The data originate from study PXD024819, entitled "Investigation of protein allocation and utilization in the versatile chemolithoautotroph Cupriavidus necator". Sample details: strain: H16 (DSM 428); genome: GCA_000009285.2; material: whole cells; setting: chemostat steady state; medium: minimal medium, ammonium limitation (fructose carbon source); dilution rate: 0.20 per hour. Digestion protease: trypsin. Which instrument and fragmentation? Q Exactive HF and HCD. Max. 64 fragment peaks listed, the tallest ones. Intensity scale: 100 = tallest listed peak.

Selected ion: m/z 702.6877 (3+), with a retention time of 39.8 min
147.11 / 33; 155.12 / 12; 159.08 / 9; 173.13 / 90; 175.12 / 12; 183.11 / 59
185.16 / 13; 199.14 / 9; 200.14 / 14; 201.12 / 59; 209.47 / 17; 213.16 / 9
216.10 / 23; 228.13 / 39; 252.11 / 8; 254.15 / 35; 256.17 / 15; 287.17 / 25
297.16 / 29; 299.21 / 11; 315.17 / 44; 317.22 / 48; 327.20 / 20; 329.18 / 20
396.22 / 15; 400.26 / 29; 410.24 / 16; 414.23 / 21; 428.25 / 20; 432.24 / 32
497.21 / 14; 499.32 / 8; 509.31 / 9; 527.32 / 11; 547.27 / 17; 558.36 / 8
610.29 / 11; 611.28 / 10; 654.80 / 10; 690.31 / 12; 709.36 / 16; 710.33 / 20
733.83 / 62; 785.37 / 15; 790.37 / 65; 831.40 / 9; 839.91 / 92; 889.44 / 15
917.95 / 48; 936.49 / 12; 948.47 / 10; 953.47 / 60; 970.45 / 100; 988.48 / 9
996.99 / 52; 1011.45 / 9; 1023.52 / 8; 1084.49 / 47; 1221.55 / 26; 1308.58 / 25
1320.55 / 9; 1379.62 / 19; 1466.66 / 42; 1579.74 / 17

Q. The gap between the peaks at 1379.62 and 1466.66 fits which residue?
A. The spacing comes out at 87.04. That corresponds to serine (S), residue mass 87.03.

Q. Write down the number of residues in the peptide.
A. The peptide is 20 residues long.

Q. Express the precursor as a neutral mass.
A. That works out to 2105.041 Da: (m/z − 1.00728) × 3.

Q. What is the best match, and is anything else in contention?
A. LSAGVVISASHNPYYDN[Deamidated]GIK (high, 99%)

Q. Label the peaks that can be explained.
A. y1 (147.11), y3 (317.22), y4 (432.24), y5 (547.27), y6 (710.33), y8 (970.45), y9 (1084.49), y10 (1221.55), y10^2 (611.28), y11 (1308.58), y11^2 (654.80), y12 (1379.62), y12^2 (690.31), y13 (1466.66), y13^2 (733.83), y14 (1579.74), y14^2 (790.37), y15^2 (839.91), y16^2 (889.44), y17^2 (917.95), y18^2 (953.47), y19^2 (996.99), b2 (201.12), b4 (329.18), b5 (428.25), b6 (527.32), y3-18 (299.21), y4-18 (414.23), y15-17^2 (831.40), y19-17^2 (988.48), b2-18 (183.11), b3-18 (254.15), b5-18 (410.24), b6-18 (509.31), a2 (173.13), a5 (400.26), a6 (499.32), int(SA) (159.08), int(VI-28) (185.16), int(VV) (199.14), int(VI) (213.16), int(SAG) (216.10), int(AGV) (228.13), int(HN) (252.11), int(GVV) (256.17), int(SAGV) (315.17), int(AGVV) (327.20)

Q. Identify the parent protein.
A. Phosphoglucosamine mutase (glmM, Q0K8Y7), residues 97 to 116.

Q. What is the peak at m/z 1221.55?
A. m/z 1221.55 is assigned as y10, that is, the last 10 residues (HNPYYDNGIK), charge 1+.

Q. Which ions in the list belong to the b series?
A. b2, b4, b5 and b6.